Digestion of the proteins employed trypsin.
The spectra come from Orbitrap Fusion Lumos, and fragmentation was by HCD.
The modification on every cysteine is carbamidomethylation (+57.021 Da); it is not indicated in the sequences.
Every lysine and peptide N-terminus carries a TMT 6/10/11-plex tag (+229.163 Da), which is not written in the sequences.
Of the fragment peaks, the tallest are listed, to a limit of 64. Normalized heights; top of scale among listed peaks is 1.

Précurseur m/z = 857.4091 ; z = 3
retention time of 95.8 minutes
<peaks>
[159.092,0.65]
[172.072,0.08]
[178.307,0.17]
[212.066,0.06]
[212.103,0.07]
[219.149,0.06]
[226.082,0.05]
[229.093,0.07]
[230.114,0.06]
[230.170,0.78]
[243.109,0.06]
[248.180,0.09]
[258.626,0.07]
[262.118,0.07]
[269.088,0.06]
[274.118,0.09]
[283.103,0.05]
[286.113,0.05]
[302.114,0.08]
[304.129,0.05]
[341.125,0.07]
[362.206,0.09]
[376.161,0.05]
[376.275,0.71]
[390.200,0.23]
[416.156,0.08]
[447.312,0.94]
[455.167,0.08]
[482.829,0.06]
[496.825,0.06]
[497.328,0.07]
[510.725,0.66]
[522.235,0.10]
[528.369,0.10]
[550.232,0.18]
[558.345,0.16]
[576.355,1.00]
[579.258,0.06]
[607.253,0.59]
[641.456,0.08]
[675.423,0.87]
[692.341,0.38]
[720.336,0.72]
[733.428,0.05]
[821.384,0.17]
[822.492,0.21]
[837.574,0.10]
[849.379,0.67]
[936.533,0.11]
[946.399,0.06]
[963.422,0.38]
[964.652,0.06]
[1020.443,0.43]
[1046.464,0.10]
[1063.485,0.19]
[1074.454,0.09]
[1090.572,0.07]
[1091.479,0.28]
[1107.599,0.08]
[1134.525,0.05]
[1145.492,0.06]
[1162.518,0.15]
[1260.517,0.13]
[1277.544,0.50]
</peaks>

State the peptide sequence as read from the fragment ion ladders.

The neutral mass calculated from the precursor m/z 857.4091 and charge 3+ is 2569.205 Da.

y ions read from the C-terminal end; the starting point is water plus a proton (19.018):
y1 376.275: +357.257 = K(+229.16)
y2 447.312: +71.037 = A
y3 576.355: +129.043 = E
y4 675.423: +99.068 = V
y5 822.492: +147.069 = F
y6 936.533: +114.041 = N
y8 1107.599: +171.066 = tentatively G + N, order unknown
Step from the last y ion to MH+: 1462.61 = an unassigned stretch

Reading from the N-terminal end, the b series starts at a proton (1.007):
b1 390.200: +389.193 = C(+57.02) with the terminal +229.16
b2 550.232: +160.032 = C(+57.02)
b3 607.253: +57.021 = G
b4 720.336: +113.083 = L/I
b5 849.379: +129.043 = E
b6 963.422: +114.043 = N
b7 1020.443: +57.021 = G
b8 1091.479: +71.036 = A
b9 1162.518: +71.039 = A
b10 1277.544: +115.026 = D

From b 1277.544, y 1107.599 and the neutral mass: 186.08 = W

Combined: CCGLENGAADW(171.066 Da)NFVEAK. These steps give only the mass of each gap. Leu and Ile weigh the same, so both are written L.

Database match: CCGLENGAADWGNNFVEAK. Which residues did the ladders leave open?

171.066: GN, 171.064 by calculation
The whole peptide comes to 2569.210 Da, against 2569.205 measured.

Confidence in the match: 0.99
Identified fragments: {"159.092": "imm W", "172.072": "int. NG", "229.093": "int. NN", "230.170": "cleaved tag", "243.109": "int. NGA", "262.118": "int. NF", "274.118": "int. DW-28", "286.113": "int. GNN", "302.114": "int. DW", "362.206": "a(1)", "376.161": "int. NNF", "376.275": "y(1)", "390.200": "b(1)", "447.312": "y(2)", "522.235": "a(2)", "550.232": "b(2)", "558.345": "y(3)-18", "576.355": "y(3)", "579.258": "a(3)", "607.253": "b(3)", "675.423": "y(4)", "692.341": "a(4)", "720.336": "b(4)", "821.384": "a(5)", "822.492": "y(5)", "849.379": "b(5)", "936.533": "y(6)", "946.399": "b(6)-17", "963.422": "b(6)", "1020.443": "b(7)", "1063.485": "a(8)", "1074.454": "b(8)-17", "1090.572": "y(8)-17", "1091.479": "b(8)", "1107.599": "y(8)", "1134.525": "a(9)", "1145.492": "b(9)-17", "1162.518": "b(9)", "1260.517": "b(10)-17", "1277.544": "b(10)"}